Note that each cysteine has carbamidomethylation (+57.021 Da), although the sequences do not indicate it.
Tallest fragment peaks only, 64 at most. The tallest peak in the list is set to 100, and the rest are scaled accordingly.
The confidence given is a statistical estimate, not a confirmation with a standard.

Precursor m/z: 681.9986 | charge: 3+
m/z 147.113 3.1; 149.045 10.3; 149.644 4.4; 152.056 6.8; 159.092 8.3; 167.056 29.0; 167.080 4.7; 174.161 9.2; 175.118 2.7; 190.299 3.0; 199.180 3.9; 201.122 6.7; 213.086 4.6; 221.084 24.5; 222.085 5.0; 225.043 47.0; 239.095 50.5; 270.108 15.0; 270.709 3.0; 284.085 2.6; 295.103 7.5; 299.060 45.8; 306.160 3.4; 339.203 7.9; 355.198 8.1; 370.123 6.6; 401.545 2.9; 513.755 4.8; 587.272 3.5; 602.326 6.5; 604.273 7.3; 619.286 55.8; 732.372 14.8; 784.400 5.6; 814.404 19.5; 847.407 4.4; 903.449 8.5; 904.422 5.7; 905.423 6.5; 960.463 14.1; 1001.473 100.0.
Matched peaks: {"y1": 175.118, "y2": 306.160, "y5": 619.286, "y6": 732.372, "y7": 847.407, "y8": 904.422, "y9": 1001.473, "b5": 604.273, "b7": 814.404, "internal PGD": 270.108, "internal PLQ": 339.203, "imm W": 159.092, "y8 13C": 905.423}
Peptide: KWDSSPLQTPGDLPSEMR
Estimated probability: 99%
Calculated mass: 2042.9731 Da
Precursor mass error: +0.4 ppm
Cleavages seen: 9 of 17
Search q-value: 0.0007
Organism: Caenorhabditis elegans
Precursor neutral mass: 2042.974 Da

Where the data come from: The sample was obtained from Caenorhabditis elegans. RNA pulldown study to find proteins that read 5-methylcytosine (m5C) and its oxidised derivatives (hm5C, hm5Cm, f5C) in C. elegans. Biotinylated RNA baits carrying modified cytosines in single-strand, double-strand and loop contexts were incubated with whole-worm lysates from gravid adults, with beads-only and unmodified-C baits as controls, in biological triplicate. Sample details: material: whole worm lysate, RNA bait pulldown; time: gravid adult; medium: NGM plates with E. coli HB101. Digested with trypsin. Acquisition was done on Q Exactive. Where isotope peaks gave a fragment's charge, it was converted to its singly charged m/z.